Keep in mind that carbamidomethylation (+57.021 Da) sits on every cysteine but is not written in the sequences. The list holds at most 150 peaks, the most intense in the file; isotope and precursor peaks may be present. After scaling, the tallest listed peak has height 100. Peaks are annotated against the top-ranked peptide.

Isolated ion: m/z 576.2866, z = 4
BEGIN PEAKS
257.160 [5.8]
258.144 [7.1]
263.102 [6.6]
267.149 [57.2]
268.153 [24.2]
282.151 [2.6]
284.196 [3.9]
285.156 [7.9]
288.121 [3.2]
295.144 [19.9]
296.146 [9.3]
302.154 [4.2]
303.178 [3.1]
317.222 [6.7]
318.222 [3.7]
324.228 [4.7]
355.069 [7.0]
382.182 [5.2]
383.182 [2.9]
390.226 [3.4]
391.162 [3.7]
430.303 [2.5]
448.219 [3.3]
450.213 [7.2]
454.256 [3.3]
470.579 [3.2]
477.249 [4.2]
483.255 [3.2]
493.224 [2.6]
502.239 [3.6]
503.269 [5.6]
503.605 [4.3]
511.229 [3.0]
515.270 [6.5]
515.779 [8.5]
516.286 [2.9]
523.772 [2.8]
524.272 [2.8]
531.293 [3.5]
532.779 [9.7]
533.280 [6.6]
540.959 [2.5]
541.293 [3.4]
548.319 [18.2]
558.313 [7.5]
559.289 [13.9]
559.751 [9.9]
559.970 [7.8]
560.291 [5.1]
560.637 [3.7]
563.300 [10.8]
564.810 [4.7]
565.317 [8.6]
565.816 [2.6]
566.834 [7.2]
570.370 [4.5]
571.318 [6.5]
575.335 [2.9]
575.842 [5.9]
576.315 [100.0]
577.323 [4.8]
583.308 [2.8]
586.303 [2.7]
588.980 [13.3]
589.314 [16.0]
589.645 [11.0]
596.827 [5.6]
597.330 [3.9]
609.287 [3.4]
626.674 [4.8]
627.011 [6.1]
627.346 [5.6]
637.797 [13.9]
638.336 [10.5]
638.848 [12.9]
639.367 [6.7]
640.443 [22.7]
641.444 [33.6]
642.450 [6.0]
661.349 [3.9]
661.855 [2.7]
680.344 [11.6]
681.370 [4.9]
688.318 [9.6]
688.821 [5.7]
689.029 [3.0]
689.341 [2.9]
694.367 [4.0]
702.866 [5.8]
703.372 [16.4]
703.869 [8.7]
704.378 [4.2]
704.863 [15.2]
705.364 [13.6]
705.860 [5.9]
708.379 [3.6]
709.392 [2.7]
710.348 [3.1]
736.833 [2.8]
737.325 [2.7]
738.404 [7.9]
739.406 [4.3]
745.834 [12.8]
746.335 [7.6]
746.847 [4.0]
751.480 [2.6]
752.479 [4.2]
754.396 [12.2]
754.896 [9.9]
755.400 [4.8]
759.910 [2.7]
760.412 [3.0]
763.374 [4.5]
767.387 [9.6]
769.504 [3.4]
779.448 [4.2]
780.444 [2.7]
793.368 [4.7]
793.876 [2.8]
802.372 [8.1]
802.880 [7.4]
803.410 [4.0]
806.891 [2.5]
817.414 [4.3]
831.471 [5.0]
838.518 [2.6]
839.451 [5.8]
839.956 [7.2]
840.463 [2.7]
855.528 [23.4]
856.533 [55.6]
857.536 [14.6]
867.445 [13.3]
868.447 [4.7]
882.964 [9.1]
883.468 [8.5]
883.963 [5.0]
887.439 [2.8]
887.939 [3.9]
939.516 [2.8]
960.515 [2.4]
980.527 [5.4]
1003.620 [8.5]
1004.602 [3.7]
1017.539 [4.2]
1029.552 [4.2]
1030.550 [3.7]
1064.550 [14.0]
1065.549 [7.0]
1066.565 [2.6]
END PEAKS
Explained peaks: y4+ (454.26), y6+ +PE (680.34), y7+ +H (817.41), y9++ +AD (502.24), y10++ +D (559.75), y11++ +V (609.29), y12++ +G (637.80), y13++ +T (688.32), y14++ +D (745.83), y15++ +L (802.37), y17++ +GI (887.44), b4+ (285.16), b7+ +MLG (586.30), y9-H2O++ (493.22), y14-H2O++ (736.83), y14-NH3++ (737.33), y15-H2O++ (793.37), b4-H2O+ (267.15), b8-H2O+ (681.37), a4+ (257.16), b4-H2O+ isotope (268.15), y13++ isotope (688.82), y14++ isotope (746.34), y15-H2O++ isotope (793.88), y15++ isotope (802.88), y17++ isotope (887.94)
Best match: GAGVMLGILDTGVDADHPEHAAR (confidence 99%)
PTMs: none; Formula: C97H156N30O33S; Monoisotopic mass: 2301.1172 Da; Backbone bonds with an ion: 13 of 22; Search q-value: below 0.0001; Source protein: Subtilisin-like protease PopC (popC, Q1DFT5); Species: Myxococcus xanthus; Order taken from the database: G1-V4, M5-L6, A15-D16, P18-E19, H20-R23
Probably co-isolated: KLGTGLFGGEGFIM[Oxidation]QR [z=3] - y2+ (303.18), y3+ (450.21), y4+ (563.30), y6+ (767.39), b9+ (831.47), b10+ (960.52), b11+ (1017.54)

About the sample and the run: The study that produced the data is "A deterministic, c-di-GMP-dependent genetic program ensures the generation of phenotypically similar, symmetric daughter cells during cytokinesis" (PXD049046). This one is from Myxococcus xanthus. Conditions of this sample: material: cells; treatment: biotin 100 µM and cephalexin 35 µg/ml; time: 4 h; medium: 1% CTT liquid medium; extract: streptavidin enrichment of biotinylated proteins, on-bead tryptic digest. Digestion enzyme: trypsin. Acquisition details: instrument Orbitrap Exploris 480, fragmentation HCD.